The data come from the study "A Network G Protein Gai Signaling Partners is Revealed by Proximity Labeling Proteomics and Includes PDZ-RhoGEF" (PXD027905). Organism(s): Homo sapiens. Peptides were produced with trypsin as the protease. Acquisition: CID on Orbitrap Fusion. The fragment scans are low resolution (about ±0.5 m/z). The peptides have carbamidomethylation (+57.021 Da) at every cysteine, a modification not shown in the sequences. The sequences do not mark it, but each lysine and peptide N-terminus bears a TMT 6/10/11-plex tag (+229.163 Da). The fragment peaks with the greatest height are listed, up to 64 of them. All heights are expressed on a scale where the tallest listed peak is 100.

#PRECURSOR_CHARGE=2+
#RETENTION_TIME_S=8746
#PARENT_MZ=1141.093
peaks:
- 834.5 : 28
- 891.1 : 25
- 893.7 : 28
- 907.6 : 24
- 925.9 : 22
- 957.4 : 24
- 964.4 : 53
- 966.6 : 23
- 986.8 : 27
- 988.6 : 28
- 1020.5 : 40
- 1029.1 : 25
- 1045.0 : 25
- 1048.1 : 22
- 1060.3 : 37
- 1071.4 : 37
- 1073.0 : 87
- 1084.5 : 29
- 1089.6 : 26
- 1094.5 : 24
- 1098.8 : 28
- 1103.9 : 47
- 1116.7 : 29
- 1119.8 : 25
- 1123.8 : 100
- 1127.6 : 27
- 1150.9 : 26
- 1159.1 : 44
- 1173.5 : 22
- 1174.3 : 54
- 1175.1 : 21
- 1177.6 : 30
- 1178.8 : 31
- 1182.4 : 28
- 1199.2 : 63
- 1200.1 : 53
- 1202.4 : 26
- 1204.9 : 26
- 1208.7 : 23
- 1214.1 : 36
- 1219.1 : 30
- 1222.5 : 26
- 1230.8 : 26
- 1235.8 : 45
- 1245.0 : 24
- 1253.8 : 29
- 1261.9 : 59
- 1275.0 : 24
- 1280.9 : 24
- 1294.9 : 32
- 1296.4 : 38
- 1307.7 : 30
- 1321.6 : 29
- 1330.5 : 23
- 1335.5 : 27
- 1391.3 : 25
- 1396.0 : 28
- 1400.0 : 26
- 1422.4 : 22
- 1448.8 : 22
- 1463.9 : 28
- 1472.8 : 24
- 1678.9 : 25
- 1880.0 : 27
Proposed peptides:
  LLFSGASDNSIIMWDIGGR (confidence 0.90)
Modified residues: only the fixed ones
Theoretical neutral mass: 2280.1775 Da
Cleavages seen: 6 of 18
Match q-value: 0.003
Species: Homo sapiens
Precursor neutral mass: 2280.171 Da
Assignments: 834.5 is y7 | 1060.3 is y9 | 1261.9 is y11 | 1463.9 is y13 | 1678.9 is y16 | 1020.5 is b8 | 1880.0 is b15 | 1116.7 is b9-H2O